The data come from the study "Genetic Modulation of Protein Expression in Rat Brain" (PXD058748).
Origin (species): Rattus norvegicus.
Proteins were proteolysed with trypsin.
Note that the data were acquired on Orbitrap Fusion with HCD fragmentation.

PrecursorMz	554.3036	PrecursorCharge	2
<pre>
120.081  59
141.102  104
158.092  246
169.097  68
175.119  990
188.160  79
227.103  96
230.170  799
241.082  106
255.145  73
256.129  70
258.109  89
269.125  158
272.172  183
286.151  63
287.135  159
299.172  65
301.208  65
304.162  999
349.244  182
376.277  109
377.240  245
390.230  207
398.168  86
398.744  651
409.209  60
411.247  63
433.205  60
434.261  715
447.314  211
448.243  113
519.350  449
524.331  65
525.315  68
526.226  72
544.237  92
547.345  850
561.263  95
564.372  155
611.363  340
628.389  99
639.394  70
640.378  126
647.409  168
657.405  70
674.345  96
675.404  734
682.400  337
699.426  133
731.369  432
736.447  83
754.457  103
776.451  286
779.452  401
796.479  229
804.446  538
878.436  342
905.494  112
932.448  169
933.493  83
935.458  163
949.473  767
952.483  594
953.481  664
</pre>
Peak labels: 175.119 y1; 304.162 y2; 433.205 y3; 561.263 y4; 674.345 y5; 731.369 y6; 377.240 b1; 434.261 b2; 547.345 b3; 675.404 b4; 804.446 b5; 933.493 b6; 158.092 y1-NH3; 286.151 y2-H2O; 287.135 y2-NH3; 544.237 y4-NH3; 349.244 a1; 519.350 a3; 647.409 a4; 776.451 a5; 905.494 a6; 258.109 internal-QE; 299.172 internal-GIQ; 120.081 immonium F; 230.170 whole tag
Matches:
- (+229.16)-FGIQEER (very strong, 99%)
Mods: a TMT 6/10/11-plex tag on the N-terminus | Theoretical neutral mass: 1106.5923 Da | Error: +0.3 ppm | Explained intensity: 53% | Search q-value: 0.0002 | Protein match: WASH complex subunit 4 (Washc4, A0ABK0LHS6) | Protein positions: 234-240 | Protein's organism: Rattus norvegicus | Precursor neutral mass: 1106.593 Da